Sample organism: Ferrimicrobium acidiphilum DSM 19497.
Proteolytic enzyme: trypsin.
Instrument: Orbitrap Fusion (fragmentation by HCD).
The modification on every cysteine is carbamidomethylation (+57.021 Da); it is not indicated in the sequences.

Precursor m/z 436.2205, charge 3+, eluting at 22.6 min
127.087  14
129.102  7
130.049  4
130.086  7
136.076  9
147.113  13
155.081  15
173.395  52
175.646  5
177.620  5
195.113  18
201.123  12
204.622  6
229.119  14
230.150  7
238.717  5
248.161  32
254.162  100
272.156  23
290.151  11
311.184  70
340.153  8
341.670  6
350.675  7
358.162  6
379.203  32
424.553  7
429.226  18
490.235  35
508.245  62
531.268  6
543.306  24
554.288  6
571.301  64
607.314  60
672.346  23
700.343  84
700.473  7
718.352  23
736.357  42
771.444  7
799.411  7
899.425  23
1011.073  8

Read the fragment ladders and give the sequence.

A neutral mass of 1305.640 Da follows from the precursor at m/z 436.2205 with charge 3+.

From a start of water plus a proton (19.018), the y ions read from the C-terminal end:
y1 147.113: +128.095 = K
y2 248.161: +101.048 = T
y3 379.203: +131.042 = M
y4 508.245: +129.042 = E
y5 607.314: +99.069 = V
y6 736.357: +129.043 = E
y7 899.425: +163.068 = Y
From the final y ion to the whole peptide (MH+): 407.22 = a gap of unknown composition

b ladder from the N-terminus, baseline proton = 1.007:
b2 254.162: +253.155 = a gap that fits P + R (order open)
b3 311.184: +57.022 = G
b5 571.301: +260.117 = a gap that fits L/I + M(+15.99), or P + Y (order open)
b6 700.343: +129.042 = E
b7 799.411: +99.068 = V

Given the precursor mass, the b ion at 311.184 and the y ion at 899.425 break bonds that are 97.05 apart: P

The steps fix (253.155 Da)GPYEVEMTK, where a mass stands for residues that they leave open.

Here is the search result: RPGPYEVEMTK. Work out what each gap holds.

- RP: calculated 253.154, observed 253.155
The peptide's calculated mass is 1305.639 Da.

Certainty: 99%
Peak annotations: 254.162 (b2) | 700.343 (b6) | 311.184 (b3) | 571.301 (b5) | 508.245 (y4) | 607.314 (y5) | 736.357 (y6) | 490.235 (y4-H2O) | 248.161 (y2) | 379.203 (y3) | 543.306 (a5) | 718.352 (y6-H2O) | 899.425 (y7) | 672.346 (a6) | 155.081 (int PG) | 127.087 (int PG-CO) | 229.119 (int EV) | 147.113 (y1) | 201.123 (int EV-CO) | 136.076 (imm(Y)) | 340.153 (int EVE-H2O) | 130.086 (y1-NH3) | 230.150 (y2-H2O) | 799.411 (b7) | 350.675 (b6²⁺) | 129.102 (y1-H2O) | 341.670 (b6-H2O²⁺) | 204.622 (b4²⁺) | 358.162 (int EVE)